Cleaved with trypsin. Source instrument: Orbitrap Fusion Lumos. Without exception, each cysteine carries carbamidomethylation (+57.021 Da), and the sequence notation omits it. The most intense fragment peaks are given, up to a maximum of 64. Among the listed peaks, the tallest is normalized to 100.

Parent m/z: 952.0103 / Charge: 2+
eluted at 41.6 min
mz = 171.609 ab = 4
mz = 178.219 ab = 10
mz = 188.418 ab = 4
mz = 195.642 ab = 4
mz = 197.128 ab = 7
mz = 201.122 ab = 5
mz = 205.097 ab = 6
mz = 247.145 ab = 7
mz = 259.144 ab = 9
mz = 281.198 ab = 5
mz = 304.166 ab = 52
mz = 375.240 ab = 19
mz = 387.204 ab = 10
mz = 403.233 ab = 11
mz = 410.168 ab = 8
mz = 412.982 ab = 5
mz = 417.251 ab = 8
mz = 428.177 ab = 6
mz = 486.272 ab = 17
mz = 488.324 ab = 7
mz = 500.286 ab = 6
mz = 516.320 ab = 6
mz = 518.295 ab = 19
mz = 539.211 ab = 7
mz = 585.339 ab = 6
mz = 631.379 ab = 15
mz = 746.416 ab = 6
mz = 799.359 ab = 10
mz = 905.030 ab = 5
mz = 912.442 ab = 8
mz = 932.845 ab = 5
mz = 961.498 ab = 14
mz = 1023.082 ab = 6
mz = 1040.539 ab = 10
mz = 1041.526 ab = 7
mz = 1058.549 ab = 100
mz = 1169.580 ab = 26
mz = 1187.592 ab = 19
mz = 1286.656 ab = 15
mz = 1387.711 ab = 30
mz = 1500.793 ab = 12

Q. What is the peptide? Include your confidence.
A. VGFVITVEPGTGDISGNLK [99%]

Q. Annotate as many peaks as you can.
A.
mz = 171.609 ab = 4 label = ?
mz = 178.219 ab = 10 label = ?
mz = 188.418 ab = 4 label = ?
mz = 195.642 ab = 4 label = ?
mz = 197.128 ab = 7 label = ?
mz = 201.122 ab = 5 label = int(TV)
mz = 205.097 ab = 6 label = int(GF)
mz = 247.145 ab = 7 label = int(FV)
mz = 259.144 ab = 9 label = ?
mz = 281.198 ab = 5 label = ?
mz = 304.166 ab = 52 label = b3
mz = 375.240 ab = 19 label = a4
mz = 387.204 ab = 10 label = ?
mz = 403.233 ab = 11 label = b4
mz = 410.168 ab = 8 label = ?
mz = 412.982 ab = 5 label = ?
mz = 417.251 ab = 8 label = int(GFVI)
mz = 428.177 ab = 6 label = int(PGTGD)
mz = 486.272 ab = 17 label = ?
mz = 488.324 ab = 7 label = a5
mz = 500.286 ab = 6 label = y5-H2O
mz = 516.320 ab = 6 label = b5
mz = 518.295 ab = 19 label = y5
mz = 539.211 ab = 7 label = ?
mz = 585.339 ab = 6 label = ?
mz = 631.379 ab = 15 label = y6
mz = 746.416 ab = 6 label = ?
mz = 799.359 ab = 10 label = ?
mz = 905.030 ab = 5 label = ?
mz = 912.442 ab = 8 label = ?
mz = 932.845 ab = 5 label = ?
mz = 961.498 ab = 14 label = y10
mz = 1023.082 ab = 6 label = ?
mz = 1040.539 ab = 10 label = y11-H2O
mz = 1041.526 ab = 7 label = y11-NH3
mz = 1058.549 ab = 100 label = y11
mz = 1169.580 ab = 26 label = y12-H2O
mz = 1187.592 ab = 19 label = y12
mz = 1286.656 ab = 15 label = y13
mz = 1387.711 ab = 30 label = y14
mz = 1500.793 ab = 12 label = y15

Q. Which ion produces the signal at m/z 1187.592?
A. The annotation at m/z 1187.592 is y12, which stands for the last 12 residues (EPGTGDISGNLK), charge 1+.

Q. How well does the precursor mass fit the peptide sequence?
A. The m/z should be 952.0122 in theory, so the error is -2.0 ppm.

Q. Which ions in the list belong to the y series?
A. y5, y6, y10, y11, y12, y13, y14 and y15.

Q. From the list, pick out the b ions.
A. b3, b4 and b5.